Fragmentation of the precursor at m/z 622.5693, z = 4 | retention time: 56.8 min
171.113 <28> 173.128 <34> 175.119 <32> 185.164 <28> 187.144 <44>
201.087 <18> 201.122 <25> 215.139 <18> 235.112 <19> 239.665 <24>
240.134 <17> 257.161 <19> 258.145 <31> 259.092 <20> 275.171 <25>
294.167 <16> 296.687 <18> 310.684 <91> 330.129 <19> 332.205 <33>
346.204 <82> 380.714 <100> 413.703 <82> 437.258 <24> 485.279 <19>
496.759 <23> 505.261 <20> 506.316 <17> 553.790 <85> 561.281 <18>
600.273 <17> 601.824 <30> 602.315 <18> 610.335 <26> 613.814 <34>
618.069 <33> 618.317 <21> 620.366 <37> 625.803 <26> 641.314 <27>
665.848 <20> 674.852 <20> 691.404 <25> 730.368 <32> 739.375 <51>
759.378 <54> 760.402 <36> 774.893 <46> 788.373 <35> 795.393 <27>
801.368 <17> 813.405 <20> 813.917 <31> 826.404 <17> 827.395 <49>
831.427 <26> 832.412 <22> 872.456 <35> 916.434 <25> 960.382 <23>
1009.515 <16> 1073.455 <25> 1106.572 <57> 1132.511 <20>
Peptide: HRLVNAC[Dioxidation]LAEELPHIHAFEQK, probability 90%
Modified residues: dioxidation on C7 | Molecular formula: C109H171N33O32S | Backbone bonds with an ion: 14 of 20 | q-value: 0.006 | Protein's organism: Homo sapiens
Labelled peaks: 201.087 internal-AE, 257.161 y2-H2O+, 258.145 y2-NH3+, 259.092 internal-EE, 275.171 y2+, 294.167 b2+, 310.684 b5++, 330.129 internal-AEE, 346.204 b6++, 413.703 b7++, 496.759 b9-H2O++, 505.261 y8++, 506.316 b4+, 553.790 y9++, 561.281 b10-H2O++, 601.824 y10-NH3++, 610.335 y10++, 618.069 prec-H2O++++, 618.317 prec-NH3++++, 620.366 b5+, 625.803 b11-H2O++, 665.848 y11-H2O++, 674.852 y11++, 691.404 b6+, 730.368 y12-H2O++, 739.375 y12++, 759.378 y6+, 774.893 y13++, 826.404 b7+, 831.427 y14++, 872.456 y7+, 1009.515 y8+, 1106.572 y9+

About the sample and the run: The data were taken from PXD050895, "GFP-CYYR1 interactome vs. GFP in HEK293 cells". The analysed material came from Homo sapiens. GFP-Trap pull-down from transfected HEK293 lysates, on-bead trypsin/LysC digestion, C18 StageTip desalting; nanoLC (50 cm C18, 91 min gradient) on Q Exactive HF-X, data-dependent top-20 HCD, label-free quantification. The sample: strain: HEK293; material: cell lysate; extract: GFP-Trap affinity pull-down. The proteins had been digested by trypsin. Mass spectrometer: Q Exactive HF-X. Fragmentation method: HCD.